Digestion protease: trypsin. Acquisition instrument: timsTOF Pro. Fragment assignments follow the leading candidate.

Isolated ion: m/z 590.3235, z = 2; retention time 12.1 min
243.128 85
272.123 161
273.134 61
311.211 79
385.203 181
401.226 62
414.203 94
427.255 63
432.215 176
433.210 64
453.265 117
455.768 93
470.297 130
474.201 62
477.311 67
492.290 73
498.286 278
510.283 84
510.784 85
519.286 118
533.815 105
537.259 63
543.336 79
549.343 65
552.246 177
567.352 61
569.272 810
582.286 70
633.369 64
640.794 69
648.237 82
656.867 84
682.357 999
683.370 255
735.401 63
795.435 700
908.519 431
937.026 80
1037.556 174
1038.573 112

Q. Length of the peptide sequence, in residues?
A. The peptide is 10 residues long.

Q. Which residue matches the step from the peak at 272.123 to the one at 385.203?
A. The spacing of 113.080 matches leucine or isoleucine (L/I), whose residue mass is 113.084.

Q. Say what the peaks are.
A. 272.123 [b3] | 385.203 [b4] | 414.203 [y3-H2O] | 432.215 [y3] | 477.311 [int(LLLH)] | 492.290 [int(LLHQ)] | 498.286 [b5] | 510.283 [y8-H2O++] | 510.784 [y8-H2O++ 13C] | 519.286 [y8++] | 552.246 [y4-NH3] | 569.272 [y4] | 682.357 [y5] | 795.435 [y6] | 908.519 [y7] | 1037.556 [y8]

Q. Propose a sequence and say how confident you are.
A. AAELLLHQER
Estimated probability: 99%
Not ruled out: -

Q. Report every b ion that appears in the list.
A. b3, b4 and b5.

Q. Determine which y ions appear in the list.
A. y3, y4, y5, y6, y7 and y8.

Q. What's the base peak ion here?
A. The ion y5 accounts for m/z 682.357: the last 5 residues (LHQER), charge 1+.

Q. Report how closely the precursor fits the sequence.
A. Theory gives m/z 590.3277; the error is then -7.1 ppm.